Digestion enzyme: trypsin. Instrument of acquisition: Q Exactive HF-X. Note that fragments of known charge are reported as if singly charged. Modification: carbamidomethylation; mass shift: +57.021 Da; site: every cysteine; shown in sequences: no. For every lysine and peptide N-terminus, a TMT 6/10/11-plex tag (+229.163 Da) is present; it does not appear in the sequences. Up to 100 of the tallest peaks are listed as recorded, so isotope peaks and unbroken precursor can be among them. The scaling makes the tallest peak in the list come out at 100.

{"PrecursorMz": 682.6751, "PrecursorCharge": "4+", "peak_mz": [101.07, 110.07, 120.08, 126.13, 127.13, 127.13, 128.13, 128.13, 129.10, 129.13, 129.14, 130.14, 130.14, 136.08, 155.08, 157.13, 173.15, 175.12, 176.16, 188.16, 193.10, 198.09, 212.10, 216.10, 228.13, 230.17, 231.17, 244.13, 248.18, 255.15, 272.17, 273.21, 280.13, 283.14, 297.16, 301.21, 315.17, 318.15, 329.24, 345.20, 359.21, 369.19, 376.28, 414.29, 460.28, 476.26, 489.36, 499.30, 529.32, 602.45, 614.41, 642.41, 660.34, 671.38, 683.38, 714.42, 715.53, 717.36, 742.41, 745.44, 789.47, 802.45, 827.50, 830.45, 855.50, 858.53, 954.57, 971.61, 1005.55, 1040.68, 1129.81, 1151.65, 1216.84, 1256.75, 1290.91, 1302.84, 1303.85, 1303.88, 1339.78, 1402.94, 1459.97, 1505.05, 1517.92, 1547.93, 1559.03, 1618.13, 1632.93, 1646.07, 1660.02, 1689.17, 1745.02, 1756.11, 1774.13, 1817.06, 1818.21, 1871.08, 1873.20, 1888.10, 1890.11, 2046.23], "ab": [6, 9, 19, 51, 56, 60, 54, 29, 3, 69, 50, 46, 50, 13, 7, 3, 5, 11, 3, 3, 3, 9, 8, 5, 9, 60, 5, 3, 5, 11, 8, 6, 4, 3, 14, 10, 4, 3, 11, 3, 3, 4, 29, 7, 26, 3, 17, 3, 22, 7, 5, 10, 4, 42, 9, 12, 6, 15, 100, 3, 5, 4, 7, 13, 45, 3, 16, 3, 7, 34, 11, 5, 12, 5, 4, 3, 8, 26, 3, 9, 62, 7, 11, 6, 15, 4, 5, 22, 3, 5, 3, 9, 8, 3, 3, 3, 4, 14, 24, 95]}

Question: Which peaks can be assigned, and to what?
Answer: 376.28 (y1 +K) | 489.36 (y2 +I) | 602.45 (y3 +L) | 715.53 (y4 +L) | 1129.81 (y6 +GK) | 1216.84 (y7 +S) | 1303.88 (y8 +S) | 1402.94 (y9 +V) | 1459.97 (y10 +G) | 1559.03 (y11 +V) | 1646.07 (y12 +S) | 1774.13 (y13 +Q) | 1873.20 (y14 +V) | 329.24 (b1 +V) | 460.28 (b2 +M) | 671.38 (b4 +PN) | 742.41 (b5 +A) | 855.50 (b6 +I) | 954.57 (b7 +V) | 1756.11 (y13-18) | 1151.65 (b9-18) | 714.42 (a5) | 827.50 (a6) | 198.09 (internal-QS-18) | 212.10 (internal-PN) | 216.10 (internal-QS) | 228.13 (internal-VQ) | 244.13 (internal-SVG) | 283.14 (internal-PNA) | 297.16 (internal-VQS-18) | 315.17 (internal-VQS) | 101.07 (imm(Q)) | 230.17 (cleaved tag) | 126.13 (tag reporter) | 127.13 (tag reporter) | 127.13 (tag reporter) | 128.13 (tag reporter) | 128.13 (tag reporter) | 129.13 (tag reporter) | 129.14 (tag reporter) | 130.14 (tag reporter) | 130.14 (tag reporter) | 231.17 (cleaved tag M+1)

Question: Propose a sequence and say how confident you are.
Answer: VMPNAIVQSVGVSSGKLLIK, 99%

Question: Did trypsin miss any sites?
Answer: The chain stayed uncut after K16, which makes 1.